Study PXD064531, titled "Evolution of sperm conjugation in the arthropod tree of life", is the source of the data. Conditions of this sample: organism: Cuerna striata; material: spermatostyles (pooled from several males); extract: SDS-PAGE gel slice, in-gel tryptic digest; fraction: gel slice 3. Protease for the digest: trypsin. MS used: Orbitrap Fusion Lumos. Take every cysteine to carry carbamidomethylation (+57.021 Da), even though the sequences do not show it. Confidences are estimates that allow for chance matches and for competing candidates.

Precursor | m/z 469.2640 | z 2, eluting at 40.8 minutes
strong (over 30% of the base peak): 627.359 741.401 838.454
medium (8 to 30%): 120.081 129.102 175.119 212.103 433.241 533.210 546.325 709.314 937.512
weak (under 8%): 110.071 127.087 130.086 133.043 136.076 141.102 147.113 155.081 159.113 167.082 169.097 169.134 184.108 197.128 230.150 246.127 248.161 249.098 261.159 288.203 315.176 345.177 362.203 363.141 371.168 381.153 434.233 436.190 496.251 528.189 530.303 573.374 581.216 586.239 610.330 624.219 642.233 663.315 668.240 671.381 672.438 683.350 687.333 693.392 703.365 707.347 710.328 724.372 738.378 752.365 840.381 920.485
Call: VPNPNQLR
Confidence: almost certain, 99%
Modified residues: none | Molecular formula: C40H68N14O12 | Calculated mass: 936.5141 Da | Precursor mass error: -0.7 ppm | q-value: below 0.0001 | Measured neutral mass: 936.513 Da
Explained peaks: 175.119 = y1, 288.203 = y2, 530.303 = y4, 627.359 = y5, 741.401 = y6, 838.454 = y7, 197.128 = b2, 610.330 = y5-NH3, 724.372 = y6-NH3, 169.134 = a2, 184.108 = int PN-CO, 212.103 = int PN
Likely co-fragmented peptide: EHNM(+15.99)NAFLANTK [z=3] - 147.113 = y1, 248.161 = y2, 362.203 = y3, 381.153 = b3, 433.241 = y4, 528.189 = b4, 546.325 = y5, 642.233 = b5, 693.392 = y6